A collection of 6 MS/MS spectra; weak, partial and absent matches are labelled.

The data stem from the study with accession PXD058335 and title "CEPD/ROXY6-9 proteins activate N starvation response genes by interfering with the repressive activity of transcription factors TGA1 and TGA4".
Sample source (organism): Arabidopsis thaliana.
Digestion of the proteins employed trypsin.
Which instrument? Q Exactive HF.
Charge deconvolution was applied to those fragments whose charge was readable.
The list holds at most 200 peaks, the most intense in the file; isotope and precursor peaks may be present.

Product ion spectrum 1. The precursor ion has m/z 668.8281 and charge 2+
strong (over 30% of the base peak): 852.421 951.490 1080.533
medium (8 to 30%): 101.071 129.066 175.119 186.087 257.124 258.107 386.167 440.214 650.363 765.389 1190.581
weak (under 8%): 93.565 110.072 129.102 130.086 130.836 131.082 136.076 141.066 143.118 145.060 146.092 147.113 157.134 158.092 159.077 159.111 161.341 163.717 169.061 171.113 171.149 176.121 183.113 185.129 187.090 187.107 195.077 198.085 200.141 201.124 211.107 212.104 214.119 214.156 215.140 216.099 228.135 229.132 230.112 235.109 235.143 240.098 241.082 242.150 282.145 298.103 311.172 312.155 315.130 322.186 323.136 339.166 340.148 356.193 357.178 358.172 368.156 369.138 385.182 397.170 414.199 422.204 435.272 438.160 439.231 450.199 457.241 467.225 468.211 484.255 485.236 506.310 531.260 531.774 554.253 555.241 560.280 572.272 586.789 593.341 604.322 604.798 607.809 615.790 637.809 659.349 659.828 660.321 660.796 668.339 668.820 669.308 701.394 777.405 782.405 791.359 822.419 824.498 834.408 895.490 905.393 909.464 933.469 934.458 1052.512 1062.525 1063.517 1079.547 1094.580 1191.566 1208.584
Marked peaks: y8 at 852.421 | y9 at 951.490 | y10 at 1080.533 | y6 at 650.363 | b4 at 386.167 | b3 at 257.124 | y7 at 765.389 | a2 at 101.071 | y11-H2O at 1190.581 | internal GQ at 186.087 | internal QQ(deam) at 258.107 | y1 at 175.119 | b2 at 129.066 | a5 at 457.241 | internal GQQ(deam) at 315.130 | y2 at 322.186 | b5 at 485.236 | b4-NH3 at 369.138 | a4 at 358.172 | y4 at 506.310 | y8-H2O at 834.408 | a3 at 229.132 | internal QQ(deam)V at 357.178 | y3 at 435.272 | b5-NH3 at 468.211 | internal QQ(deam)-CO at 230.112 | y10-H2O at 1062.525 | parent-NH3 2+ at 660.321 | b4-H2O at 368.156 | y5 at 593.341 | parent-H2O 2+ at 659.828 | b3-NH3 at 240.098 | internal GQQ(deam)V at 414.199 | b5-H2O at 467.225 | y11 2+ at 604.798 | y1-NH3 at 158.092 | b6-H2O at 554.253 | internal SA at 159.077 | internal SA-H2O at 141.066 | b6 at 572.272 | y9-NH3 at 934.458 | y11-NH3 at 1191.566 | y11 at 1208.584 | y1 isotope at 176.121 | internal AL-CO at 157.134 | internal AL at 185.129 | b6-NH3 at 555.241 | internal GSA at 216.099 | internal SA-CO at 131.082 | internal VS at 187.107 | internal GQ isotope at 187.090 | internal VS-CO at 159.111 | internal GS at 145.060
Leading candidate: AGQQ(deam)VSDGSALFR, medium; else AGQ(deam)QVSDGSALFR, very low
The site of the modification is ambiguous.

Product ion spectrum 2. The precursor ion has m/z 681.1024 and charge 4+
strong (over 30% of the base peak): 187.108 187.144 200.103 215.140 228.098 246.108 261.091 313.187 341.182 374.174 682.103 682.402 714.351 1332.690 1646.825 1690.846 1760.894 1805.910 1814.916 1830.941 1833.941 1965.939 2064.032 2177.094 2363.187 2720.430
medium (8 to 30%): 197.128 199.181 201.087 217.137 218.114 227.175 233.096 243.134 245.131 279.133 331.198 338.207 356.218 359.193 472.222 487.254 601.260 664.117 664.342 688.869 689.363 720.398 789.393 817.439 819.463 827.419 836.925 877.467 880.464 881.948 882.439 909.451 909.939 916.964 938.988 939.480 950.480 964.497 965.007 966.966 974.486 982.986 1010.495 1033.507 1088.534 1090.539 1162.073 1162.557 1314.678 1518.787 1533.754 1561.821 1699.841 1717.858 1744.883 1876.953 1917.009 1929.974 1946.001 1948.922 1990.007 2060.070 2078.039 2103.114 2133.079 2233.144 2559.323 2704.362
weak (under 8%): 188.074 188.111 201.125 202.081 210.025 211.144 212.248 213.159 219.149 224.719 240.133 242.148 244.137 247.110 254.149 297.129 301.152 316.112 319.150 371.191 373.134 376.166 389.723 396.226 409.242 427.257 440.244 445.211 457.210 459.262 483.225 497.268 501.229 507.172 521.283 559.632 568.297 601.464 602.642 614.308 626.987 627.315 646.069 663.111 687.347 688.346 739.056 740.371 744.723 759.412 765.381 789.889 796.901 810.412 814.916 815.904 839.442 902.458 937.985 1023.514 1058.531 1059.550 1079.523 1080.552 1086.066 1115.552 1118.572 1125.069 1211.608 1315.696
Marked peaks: internal IME at 374.174 | b3 at 246.108 | b19 at 1965.939 | y2 at 187.108 | b3-H2O at 228.098 | b7-H2O at 714.351 | b4-H2O at 341.182 | y17 at 1805.910 | y22 at 2363.187 | y19 at 1990.007 | y18 at 1876.953 | b6-H2O at 601.260 | b22 2+ at 1162.073 | y20 at 2103.114 | y18 2+ at 938.988 | b19-NH3 at 1948.922 | internal IMEL at 487.254 | y24-H2O at 2559.323 | b19-H2O 2+ at 974.486 | a3 at 218.114 | y15 at 1561.821 | b4 at 359.193 | b21 2+ at 1088.534 | a4 at 331.198 | b8-H2O at 827.419 | b13-H2O 2+ at 664.342 | b5-H2O at 472.222 | internal ELL at 356.218 | internal ELL-H2O at 338.207 | b16 2+ at 814.916 | b23 2+ at 1211.608 | internal AED at 316.112 | b21-H2O 2+ at 1079.523 | internal DGK at 301.152 | b3 isotope at 247.110 | y2 isotope at 188.111 | internal AEDG at 373.134
Leading candidate: SGTIMELLAEDGKPVSVDTPLFVIAP + a sodium ion in place of a proton (+21.982 Da) (site open), low

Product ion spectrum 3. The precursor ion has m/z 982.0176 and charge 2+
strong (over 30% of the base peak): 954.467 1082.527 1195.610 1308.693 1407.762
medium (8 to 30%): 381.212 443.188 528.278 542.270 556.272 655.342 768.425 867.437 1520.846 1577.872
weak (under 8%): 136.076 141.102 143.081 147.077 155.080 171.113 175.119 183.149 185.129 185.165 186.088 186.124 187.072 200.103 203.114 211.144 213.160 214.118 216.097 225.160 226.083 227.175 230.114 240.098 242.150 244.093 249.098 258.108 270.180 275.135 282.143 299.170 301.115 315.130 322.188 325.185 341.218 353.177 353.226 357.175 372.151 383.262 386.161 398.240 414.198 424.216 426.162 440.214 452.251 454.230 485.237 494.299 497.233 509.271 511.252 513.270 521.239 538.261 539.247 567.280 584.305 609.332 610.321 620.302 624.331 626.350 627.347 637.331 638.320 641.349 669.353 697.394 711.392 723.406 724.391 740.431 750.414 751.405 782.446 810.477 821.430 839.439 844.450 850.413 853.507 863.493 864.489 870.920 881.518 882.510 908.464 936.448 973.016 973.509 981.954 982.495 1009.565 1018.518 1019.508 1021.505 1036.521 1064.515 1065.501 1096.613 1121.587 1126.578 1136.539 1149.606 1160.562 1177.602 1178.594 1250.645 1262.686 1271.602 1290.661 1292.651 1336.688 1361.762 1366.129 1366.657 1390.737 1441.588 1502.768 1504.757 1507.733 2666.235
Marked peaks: y11 at 1308.693 | y10 at 1195.610 | y12 at 1407.762 | y9 at 1082.527 | y8 at 954.467 | b6 at 556.272 | b7 at 655.342 | y14 at 1577.872 | y7 at 867.437 | y4 at 542.270 | b8 at 768.425 | a6 at 528.278 | b5 at 443.188 | y13 at 1520.846 | b6-NH3 at 539.247 | b3 at 258.108 | y9-NH3 at 1065.501 | b6-H2O at 538.261 | internal DQGL at 414.198 | b7-H2O at 637.331 | internal DQ at 244.093 | a7 at 627.347 | b7-NH3 at 638.320 | internal QGL at 299.170 | internal DQG at 301.115 | internal GLV at 270.180 | y2 at 322.188 | b5-NH3 at 426.162 | y1 at 175.119 | internal QGLV at 398.240 | internal ADQ at 315.130 | b8-H2O at 750.414 | internal GLVI at 383.262 | internal LQ at 242.150 | b2 at 143.081 | internal ADQG at 372.151 | y9-H2O at 1064.515 | internal QG at 186.088 | b8-NH3 at 751.405 | a3 at 230.114 | a8 at 740.431 | y10-NH3 at 1178.594 | y8-H2O at 936.448 | internal LV at 213.160 | y12-NH3 at 1390.737 | internal GL at 171.113 | y10-H2O at 1177.602 | parent-H2O 2+ isotope at 973.509 | b10 at 1009.565 | y7-NH3 at 850.413 | b9-NH3 at 864.489 | parent-H2O 2+ at 973.016 | b9-H2O at 863.493 | internal QS at 216.097 | b3-H2O at 240.098 | immonium Y at 136.076 | internal AD at 187.072 | internal IL at 227.175 | internal LV-CO at 185.165
Leading candidate: AADQGLVILQSPT(fo)VGYFR, medium; else AADQGLVILQS(fo)PTVGYFR, very low
The site of the modification is ambiguous.

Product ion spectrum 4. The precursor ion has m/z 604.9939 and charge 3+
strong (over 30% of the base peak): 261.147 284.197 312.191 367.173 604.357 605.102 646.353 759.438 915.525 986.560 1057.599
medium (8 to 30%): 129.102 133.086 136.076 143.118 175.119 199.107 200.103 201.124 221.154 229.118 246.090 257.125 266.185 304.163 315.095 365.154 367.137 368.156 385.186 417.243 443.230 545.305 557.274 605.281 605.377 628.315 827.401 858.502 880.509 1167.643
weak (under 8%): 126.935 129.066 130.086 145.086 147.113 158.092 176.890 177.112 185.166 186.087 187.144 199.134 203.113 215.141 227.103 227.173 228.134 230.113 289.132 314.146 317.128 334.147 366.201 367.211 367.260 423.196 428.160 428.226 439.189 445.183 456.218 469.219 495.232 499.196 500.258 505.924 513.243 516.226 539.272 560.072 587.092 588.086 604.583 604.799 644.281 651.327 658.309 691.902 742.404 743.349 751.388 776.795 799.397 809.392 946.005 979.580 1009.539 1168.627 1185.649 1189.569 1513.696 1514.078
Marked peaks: b3 at 312.191 | y8 at 915.525 | y6 at 759.438 | y9 at 986.560 | y5 at 646.353 | a3 at 284.197 | y10 at 1057.599 | y4 at 545.305 | y1 at 175.119 | y2 at 304.163 | y7 at 858.502 | y3 at 417.243 | y11-H2O at 1167.643 | internal AQ at 200.103 | b2 at 199.107 | b7 at 628.315 | internal GAQ at 257.125 | b4 at 443.230 | b9 at 827.401 | internal MGG at 246.090 | b6 at 557.274 | internal GGA at 186.087 | y11 at 1185.649 | internal GGAQ at 314.146 | internal MGGA at 317.128 | y6-NH3 at 742.404 | b5 at 500.258 | y11-NH3 at 1168.627 | b9-H2O at 809.392 | internal AGV at 228.134 | y1-NH3 at 158.092 | internal LT at 215.141 | internal LT-CO at 187.144 | internal GA at 129.066 | b6-H2O at 539.272 | y15 2+ at 751.388 | internal TQ at 230.113
Leading candidate: (fo)-IGIMGGAQAAGVLTQIER, fairly high
Formula: C77H133N23O25S
Precursor mass error: +1.9 ppm
Intensity explained: 57%
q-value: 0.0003
Order not shown by the fragments: I1-G2

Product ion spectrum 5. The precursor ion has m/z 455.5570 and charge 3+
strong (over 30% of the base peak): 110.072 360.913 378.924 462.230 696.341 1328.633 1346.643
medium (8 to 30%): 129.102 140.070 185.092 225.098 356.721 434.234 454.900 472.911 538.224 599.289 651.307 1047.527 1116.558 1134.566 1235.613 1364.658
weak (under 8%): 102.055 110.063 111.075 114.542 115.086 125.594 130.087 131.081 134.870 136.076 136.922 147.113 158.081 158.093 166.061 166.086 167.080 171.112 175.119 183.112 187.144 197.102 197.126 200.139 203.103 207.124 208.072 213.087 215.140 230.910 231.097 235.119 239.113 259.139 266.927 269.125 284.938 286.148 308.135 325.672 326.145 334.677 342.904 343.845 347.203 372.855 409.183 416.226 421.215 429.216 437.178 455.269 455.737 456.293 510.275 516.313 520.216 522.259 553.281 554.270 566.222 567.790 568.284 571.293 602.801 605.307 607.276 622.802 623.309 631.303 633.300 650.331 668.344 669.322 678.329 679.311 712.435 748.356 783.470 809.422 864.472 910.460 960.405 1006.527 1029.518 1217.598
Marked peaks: y6 at 696.341 | y4 at 462.230 | immonium H at 110.072 | y5 at 599.289 | y9 at 1047.527 | parent at 1364.658 | y10 at 1134.566 | b6-H2O at 651.307 | y11 at 1235.613 | b5-H2O at 538.224 | y10-H2O at 1116.558 | y1 at 175.119 | a2 at 203.103 | b2-H2O at 213.087 | y10 2+ at 567.790 | y3 at 347.203 | y9-H2O at 1029.518 | b4-H2O at 437.178 | internal TSH at 326.145 | y7 at 809.422 | y11-H2O at 1217.598 | a1 at 102.055 | y6-NH3 at 679.311 | internal TSH-H2O at 308.135 | b7-H2O at 748.356 | b6 at 669.322 | y6-H2O at 678.329 | b2 at 231.097 | y2-NH3 at 259.139 | y1-NH3 at 158.093 | immonium H isotope at 111.075
Leading candidate: ETSHTLPHS(fo)ATR, medium

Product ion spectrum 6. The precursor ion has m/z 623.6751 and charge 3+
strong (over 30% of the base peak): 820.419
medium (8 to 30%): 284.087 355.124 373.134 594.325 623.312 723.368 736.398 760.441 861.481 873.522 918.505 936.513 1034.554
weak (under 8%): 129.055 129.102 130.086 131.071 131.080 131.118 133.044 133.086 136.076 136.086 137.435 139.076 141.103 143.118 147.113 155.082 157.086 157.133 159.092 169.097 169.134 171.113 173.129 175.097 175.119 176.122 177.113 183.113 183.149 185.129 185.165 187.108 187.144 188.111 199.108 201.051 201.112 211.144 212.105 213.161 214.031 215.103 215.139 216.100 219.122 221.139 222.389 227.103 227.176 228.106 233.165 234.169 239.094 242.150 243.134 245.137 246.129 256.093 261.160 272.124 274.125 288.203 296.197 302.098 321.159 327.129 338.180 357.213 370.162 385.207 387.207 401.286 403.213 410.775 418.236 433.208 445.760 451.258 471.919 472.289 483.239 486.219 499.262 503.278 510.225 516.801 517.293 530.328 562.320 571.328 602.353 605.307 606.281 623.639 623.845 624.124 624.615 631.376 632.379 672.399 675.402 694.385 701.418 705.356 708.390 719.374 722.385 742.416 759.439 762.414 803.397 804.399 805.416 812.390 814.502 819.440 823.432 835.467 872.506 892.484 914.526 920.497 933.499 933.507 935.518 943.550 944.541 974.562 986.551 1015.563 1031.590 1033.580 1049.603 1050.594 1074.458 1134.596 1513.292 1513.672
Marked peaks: y6 at 820.419 | b9-H2O at 918.505 | internal PPNSNL at 623.312 | b7 at 736.398 | y8 at 1034.554 | y4 at 594.325 | y5 at 723.368 | b9 at 936.513 | b10-H2O at 1031.590 | y1 at 175.119 | b8 at 835.467 | internal TI-CO at 187.144 | immonium Y at 136.076 | b2 at 211.144 | internal PE at 227.103 | a2 at 183.149 | internal PEE(me) at 370.162 | internal PE-CO at 199.108 | b7-NH3 at 719.374 | internal TI at 215.139 | b10 at 1049.603 | y7 at 933.507 | b6-H2O at 605.307 | y2 at 338.180 | y6-NH3 isotope at 804.399 | internal LV-CO at 185.165 | y2-NH3 at 321.159 | y6-NH3 at 803.397 | b6-NH3 at 606.281 | y5-H2O at 705.356 | internal LV at 213.161 | y1 isotope at 176.122 | internal PE isotope at 228.106
Leading candidate: IPPNSNLVTIPEE(me)IYR, fairly high
Formula: C85H137N21O26
Precursor mass error: -0.5 ppm
Intensity explained: 49%
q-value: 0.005
Order not shown by the fragments: I1-P2, P3-L7, E13-I14